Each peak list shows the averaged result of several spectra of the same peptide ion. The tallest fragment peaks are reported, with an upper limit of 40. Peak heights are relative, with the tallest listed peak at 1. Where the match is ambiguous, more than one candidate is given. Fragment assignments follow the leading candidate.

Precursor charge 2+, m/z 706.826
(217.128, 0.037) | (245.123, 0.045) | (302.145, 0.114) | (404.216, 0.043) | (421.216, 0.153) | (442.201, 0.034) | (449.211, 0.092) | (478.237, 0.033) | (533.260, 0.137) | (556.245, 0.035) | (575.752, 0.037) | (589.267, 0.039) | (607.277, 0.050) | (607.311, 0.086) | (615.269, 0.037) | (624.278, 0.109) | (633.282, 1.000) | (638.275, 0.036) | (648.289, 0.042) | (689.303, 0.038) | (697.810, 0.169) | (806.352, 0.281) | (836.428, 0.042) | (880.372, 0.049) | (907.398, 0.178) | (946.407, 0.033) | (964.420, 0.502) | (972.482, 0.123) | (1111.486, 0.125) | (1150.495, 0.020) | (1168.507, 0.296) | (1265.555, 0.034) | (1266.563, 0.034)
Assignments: 404.216 (y3), 533.260 (y4), 648.289 (y5), 806.352 (y7), 907.398 (y8), 964.420 (y9), 1111.486 (y10), 556.245 (y10²⁺), 1168.507 (y11), 1265.555 (y12), 633.282 (y12²⁺), 245.123 (b2), 302.145 (b3), 449.211 (b4), 607.277 (b6), 880.372 (b9), 946.407 (y9-H2O), 1150.495 (y11-H2O), 575.752 (y11-H2O²⁺), 624.278 (y12-H2O²⁺), 589.267 (b6-H2O), 217.128 (a2), 421.216 (a4), 697.810 (p-H2O²⁺), 1266.563 (y12+i)
Shortlist:
- FPGFGTTGDEQTR (very strong, 99%)
Modifications: none | Molecular formula: C61H89N17O22 | Intensity explained: 89%

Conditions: Sample species: Zea mays. Method used for fragmentation: CID.